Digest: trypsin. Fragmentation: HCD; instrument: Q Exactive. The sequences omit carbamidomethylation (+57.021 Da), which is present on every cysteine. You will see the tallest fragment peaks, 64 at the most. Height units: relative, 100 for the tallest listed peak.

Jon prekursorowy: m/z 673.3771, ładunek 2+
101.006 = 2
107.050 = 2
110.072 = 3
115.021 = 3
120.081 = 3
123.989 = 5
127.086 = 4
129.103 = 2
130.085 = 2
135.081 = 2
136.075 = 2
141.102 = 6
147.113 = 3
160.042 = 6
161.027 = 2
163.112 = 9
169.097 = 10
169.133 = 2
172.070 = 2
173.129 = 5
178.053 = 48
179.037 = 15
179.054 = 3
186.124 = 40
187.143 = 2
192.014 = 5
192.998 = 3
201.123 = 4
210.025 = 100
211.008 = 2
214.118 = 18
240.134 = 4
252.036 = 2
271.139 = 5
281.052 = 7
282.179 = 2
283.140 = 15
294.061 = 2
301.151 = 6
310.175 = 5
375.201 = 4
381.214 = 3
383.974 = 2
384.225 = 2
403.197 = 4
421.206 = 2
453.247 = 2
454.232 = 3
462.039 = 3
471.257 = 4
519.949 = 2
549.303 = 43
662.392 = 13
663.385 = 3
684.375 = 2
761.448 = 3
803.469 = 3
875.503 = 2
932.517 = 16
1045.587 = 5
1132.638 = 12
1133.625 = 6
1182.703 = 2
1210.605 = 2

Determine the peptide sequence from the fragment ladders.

Since the precursor at m/z 673.3771 has charge 2+, its neutral mass is 1344.740 Da.

y ladder, read from the C-terminal end, beginning with water plus a proton (19.018):
y1 147.113: +128.095 = K
y2 310.175: +163.062 = Y
y3 381.214: +71.039 = A
y5 549.303: +168.089 = maybe A + P; order not shown
y6 662.392: +113.089 = L/I
y7 761.448: +99.056 = V
y8 875.503: +114.055 = N
y9 932.517: +57.014 = G
y10 1045.587: +113.070 = L/I
y11 1132.638: +87.051 = S
Remaining mass between the last y ion and MH+: 213.11 = maybe G + R, or N + V; order not shown

b ions: N-terminus first, starting mass one proton (1.007):
b2 214.118: +213.111 = maybe G + R, or N + V; order not shown
b3 301.151: +87.033 = S
b5 471.257: +170.106 = maybe A + V, or G + L/I; order not shown
b7 684.375: +213.118 = maybe G + R, or N + V; order not shown

These singly charged ions give only part of the sequence: [gap 213.111]SLGNVL[gap 168.089]AYK. Any L could be I.

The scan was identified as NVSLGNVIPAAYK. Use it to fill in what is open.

213.111: NV, 213.111 by calculation
168.089: PA, 168.090 by calculation
Total: 1344.740 Da calculated, 1344.740 Da from the precursor.

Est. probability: 0.99
Interpreted peaks: y1-H2O = 129.103, y1-NH3 = 130.085, imm(Y) = 136.075, y1 = 147.113, a2 = 186.124, b2 = 214.118, int PAA = 240.134, int GNV = 271.139, int IPA = 282.179, b3-H2O = 283.140, b3 = 301.151, y2 = 310.175, y3 = 381.214, int LGNV = 384.225, int PAAY = 403.197, b5-H2O = 453.247, b5-NH3 = 454.232, b5 = 471.257, y5 = 549.303, y6 = 662.392, b7 = 684.375, y7 = 761.448, y8 = 875.503, y9 = 932.517, y10 = 1045.587, y11 = 1132.638